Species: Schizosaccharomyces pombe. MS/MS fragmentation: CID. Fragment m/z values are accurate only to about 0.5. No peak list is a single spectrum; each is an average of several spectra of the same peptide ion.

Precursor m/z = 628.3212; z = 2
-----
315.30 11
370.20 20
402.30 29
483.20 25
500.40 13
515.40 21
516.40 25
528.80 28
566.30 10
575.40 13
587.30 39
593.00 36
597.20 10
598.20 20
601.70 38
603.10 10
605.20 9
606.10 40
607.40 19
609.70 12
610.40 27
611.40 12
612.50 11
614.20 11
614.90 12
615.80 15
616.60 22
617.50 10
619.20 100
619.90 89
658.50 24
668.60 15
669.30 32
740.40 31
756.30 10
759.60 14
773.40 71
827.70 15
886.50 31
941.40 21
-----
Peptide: C(+39.99)IILDAANSPAK [confident]
Bond coverage: 8 of 11 | Protein: Phosphoribosylaminoimidazole carboxylase (ade6, P15567) | Location: 30-41 | Taxon: Schizosaccharomyces pombe | Order taken from the database: C1-I2, P10-K12
Interpreted peaks: 619.20 (precursor-H2O++), 773.40 (y8), 587.30 (y6), 669.30 (b6), 740.40 (b7), 886.50 (y9), 402.30 (y4), 483.20 (b4), 516.40 (y5), 658.50 (y7), 941.40 (b9), 598.20 (b5), 370.20 (b3), 500.40 (y10++), 315.30 (y3)